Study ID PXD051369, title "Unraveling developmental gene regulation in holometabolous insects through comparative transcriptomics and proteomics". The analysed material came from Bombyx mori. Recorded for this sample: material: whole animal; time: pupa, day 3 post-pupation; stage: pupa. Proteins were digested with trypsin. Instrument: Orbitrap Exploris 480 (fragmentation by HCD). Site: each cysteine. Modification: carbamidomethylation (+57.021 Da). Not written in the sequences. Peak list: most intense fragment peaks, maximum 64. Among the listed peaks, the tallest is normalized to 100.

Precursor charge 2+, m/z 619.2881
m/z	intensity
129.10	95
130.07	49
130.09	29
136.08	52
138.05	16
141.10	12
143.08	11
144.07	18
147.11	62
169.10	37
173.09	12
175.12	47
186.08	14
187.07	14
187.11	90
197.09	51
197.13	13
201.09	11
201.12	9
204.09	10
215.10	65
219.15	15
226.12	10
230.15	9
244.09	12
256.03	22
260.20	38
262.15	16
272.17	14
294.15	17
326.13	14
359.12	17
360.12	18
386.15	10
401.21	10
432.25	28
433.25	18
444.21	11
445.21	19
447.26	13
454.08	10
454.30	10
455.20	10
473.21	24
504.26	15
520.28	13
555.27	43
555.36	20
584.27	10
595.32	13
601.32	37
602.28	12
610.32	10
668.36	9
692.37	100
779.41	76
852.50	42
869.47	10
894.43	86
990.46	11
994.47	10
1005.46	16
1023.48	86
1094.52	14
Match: [+42.0106]-TAEDSPYGLSR
Certainty: favoured
Measured neutral mass: 1236.562 Da
Fragment matches: y1 (175.12); y2 (262.15); y4 (432.25); y5 (595.32); y6 (692.37); y7 (779.41); y8 (894.43); y9 (1023.48); y10 (1094.52); b1 (144.07); b2 (215.10); y9-H2O (1005.46); b2-H2O (197.09); b3-H2O (326.13); a2 (187.11); internal AE-CO (173.09); internal AE (201.09); internal LS (201.12); immonium Y (136.08)